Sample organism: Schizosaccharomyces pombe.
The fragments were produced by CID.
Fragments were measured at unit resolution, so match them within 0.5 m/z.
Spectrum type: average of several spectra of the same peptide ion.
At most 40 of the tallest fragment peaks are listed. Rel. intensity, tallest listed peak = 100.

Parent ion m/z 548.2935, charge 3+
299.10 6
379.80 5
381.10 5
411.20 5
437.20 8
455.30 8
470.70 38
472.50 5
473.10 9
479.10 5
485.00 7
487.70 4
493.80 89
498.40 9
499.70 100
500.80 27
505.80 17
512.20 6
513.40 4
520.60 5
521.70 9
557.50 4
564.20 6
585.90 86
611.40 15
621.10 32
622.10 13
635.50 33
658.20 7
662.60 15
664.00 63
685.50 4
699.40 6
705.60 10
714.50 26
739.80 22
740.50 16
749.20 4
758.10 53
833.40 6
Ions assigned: 411.20 is y3 | 498.40 is y4 | 611.40 is y5 | 379.80 is y6^2 | 472.50 is y8^2 | 557.50 is y10^2 | 585.90 is y11^2 | 635.50 is y12^2 | 664.00 is y13^2 | 714.50 is y14^2 | 758.10 is y15^2 | 505.80 is y15^3 | 473.10 is b6 | 685.50 is b15^2 | 740.50 is y6-H2O | 705.60 is y14-H2O^2 | 299.10 is b4-H2O | 512.20 is b7-H2O
Top hit: GASTGVGLGNAFLSHVR
Estimated confidence: confident, 99%
PTMs: none; Chemical formula: C71H115N23O22; Bond coverage: 12 of 16; Source protein: Obg-like ATPase 1 (SPAC27E2.03c, O13998); Order not fixed by the main ion series: G1-A2, L8-G9, N10-A11, V16-R17